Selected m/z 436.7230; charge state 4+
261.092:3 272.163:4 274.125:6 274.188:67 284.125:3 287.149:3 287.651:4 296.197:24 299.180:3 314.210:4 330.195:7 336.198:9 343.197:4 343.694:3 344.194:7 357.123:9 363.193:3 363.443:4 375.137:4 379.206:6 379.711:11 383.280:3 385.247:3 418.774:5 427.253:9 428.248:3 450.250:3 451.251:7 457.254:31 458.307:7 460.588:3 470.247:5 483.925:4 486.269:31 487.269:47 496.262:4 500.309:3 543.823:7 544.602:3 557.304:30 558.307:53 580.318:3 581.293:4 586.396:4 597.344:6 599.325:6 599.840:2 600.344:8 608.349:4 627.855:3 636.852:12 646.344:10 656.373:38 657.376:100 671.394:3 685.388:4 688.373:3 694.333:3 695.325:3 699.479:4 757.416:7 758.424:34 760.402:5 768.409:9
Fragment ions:
458.307 y_4
586.396 y_5 +K
699.479 y_6 +I
418.774 y_7^2+ +H
500.309 y_8^2+ +Y
543.823 y_9^2+ +S
608.349 y_10^2+ +E
636.852 y_11^2+ +G
685.388 y_12^2+ +P
457.254 y_12^3+
343.197 y_12^4+
261.092 b_2 +EM
375.137 b_3 +N
599.840 y_10-NH3^2+
627.855 y_11-H2O^2+
357.123 b_3-H2O
Candidates:
* EMNPGESYHIKPLTK | strong
PTMs: none | Formula: C77H122N20O24S | Calculated monoisotopic mass: 1742.8662 Da | Precursor mass error: -1.9 ppm | Explained intensity: 14% | Bond coverage: 10 of 14 | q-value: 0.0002 | Residues whose order the peaks leave open: E1-M2, P12-K15
Apparently also in the isolation window: LTVAPDVR (2+, m/z 435.76): y_2 274.188, b_3 314.210, b_4 385.247, y_4 486.269, y_5 557.304, y_6 656.373

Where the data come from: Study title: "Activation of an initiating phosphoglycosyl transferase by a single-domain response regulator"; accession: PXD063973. Sample origin: Myxococcus xanthus DK 1622. The sample: strain: DK1622 background; material: cells. Proteins were proteolysed with trypsin. Fragmentation: HCD; instrument: Orbitrap Exploris 480.